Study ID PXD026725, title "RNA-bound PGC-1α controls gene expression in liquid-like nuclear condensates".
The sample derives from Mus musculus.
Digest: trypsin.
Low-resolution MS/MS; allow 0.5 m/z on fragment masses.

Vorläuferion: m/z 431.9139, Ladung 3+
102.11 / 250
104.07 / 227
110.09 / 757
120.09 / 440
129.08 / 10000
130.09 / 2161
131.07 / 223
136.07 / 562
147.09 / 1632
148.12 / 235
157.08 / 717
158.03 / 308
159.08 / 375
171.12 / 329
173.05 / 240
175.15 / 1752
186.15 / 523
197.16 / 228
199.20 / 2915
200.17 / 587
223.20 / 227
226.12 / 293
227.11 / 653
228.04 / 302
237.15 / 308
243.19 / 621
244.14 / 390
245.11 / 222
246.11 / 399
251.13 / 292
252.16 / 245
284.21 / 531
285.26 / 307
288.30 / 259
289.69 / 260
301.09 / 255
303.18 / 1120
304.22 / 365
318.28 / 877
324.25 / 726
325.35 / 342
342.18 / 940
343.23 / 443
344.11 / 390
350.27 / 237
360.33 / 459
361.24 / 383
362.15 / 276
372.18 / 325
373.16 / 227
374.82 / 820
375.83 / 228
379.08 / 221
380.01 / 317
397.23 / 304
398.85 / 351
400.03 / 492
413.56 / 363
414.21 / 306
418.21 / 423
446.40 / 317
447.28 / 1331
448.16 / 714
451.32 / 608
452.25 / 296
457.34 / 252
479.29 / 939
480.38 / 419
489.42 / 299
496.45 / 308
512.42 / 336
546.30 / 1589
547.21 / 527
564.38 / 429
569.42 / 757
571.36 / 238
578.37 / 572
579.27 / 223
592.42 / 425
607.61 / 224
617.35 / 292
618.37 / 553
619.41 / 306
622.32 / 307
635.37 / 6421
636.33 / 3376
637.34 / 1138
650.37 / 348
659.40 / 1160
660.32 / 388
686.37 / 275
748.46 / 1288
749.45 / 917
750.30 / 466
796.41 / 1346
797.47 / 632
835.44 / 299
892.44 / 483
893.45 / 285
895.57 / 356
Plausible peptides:
#1 GVGGKVHIGADGVK: almost certain, 99%
Modified residues: none; Chemical formula: C56H96N18O17; Precursor error: -0.2 ppm; Share of listed intensity explained: 49%; Cleavages seen: 10 of 13; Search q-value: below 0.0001; Protein: AHNAK nucleoprotein (Ahnak, E9Q616); Position in protein: 5113-5126; Taxon: Mus musculus; Measured neutral mass: 1292.720 Da; Residues the ladder does not order: G1-V2, G9-A10
Assignments:
y1 147.09
y2 246.11
y3 303.18
y4 418.21
y6 546.30
y7 659.40
y8 796.41
y9 895.57
y10^3+ 342.18
b2 157.08
b7 635.37
b7^2+ 318.28
b8 748.46
b8^2+ 374.82
a3 186.15
a2 or y1-18 129.08
imm H 110.09
y6 M+1 547.21
b7 M+1 636.33
y7 M+1 660.32
y8 M+1 797.47